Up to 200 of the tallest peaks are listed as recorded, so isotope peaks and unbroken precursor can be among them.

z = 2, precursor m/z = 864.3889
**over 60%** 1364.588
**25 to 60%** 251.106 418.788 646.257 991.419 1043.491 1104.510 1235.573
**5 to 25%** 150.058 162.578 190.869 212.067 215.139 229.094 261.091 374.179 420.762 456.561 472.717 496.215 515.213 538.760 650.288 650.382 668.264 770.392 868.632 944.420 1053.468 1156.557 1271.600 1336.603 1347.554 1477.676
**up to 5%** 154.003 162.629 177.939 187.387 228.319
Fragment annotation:
y1 150.058
b2-NH3 212.067
internal LT 215.139
b2 229.094
y2 251.106
y4 515.213
y5 646.257
b6-NH3 668.264
y8 944.420
y9 1043.491
y11 1271.600
b12-NH3 1347.554
b12 1364.588
b13 1477.676
Sequence: NNNNDIVNAIMELTM and a sodium ion in place of a proton (+21.982 Da), position not fixed by the fragments
P(correct): 0.90
Other possibilities: none in contention
Observed mass: 1726.763 Da

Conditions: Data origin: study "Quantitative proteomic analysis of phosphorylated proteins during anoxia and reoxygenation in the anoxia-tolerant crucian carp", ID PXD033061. Sample organism: Carassius carassius. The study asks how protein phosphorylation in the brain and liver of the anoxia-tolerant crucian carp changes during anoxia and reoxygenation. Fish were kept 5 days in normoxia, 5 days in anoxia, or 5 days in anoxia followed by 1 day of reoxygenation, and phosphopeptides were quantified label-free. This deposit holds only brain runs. Sample details: material: brain; extract: phosphopeptides (TiO2 enrichment). The peptides result from digestion with trypsin. What were the spectra measured on? Q Exactive.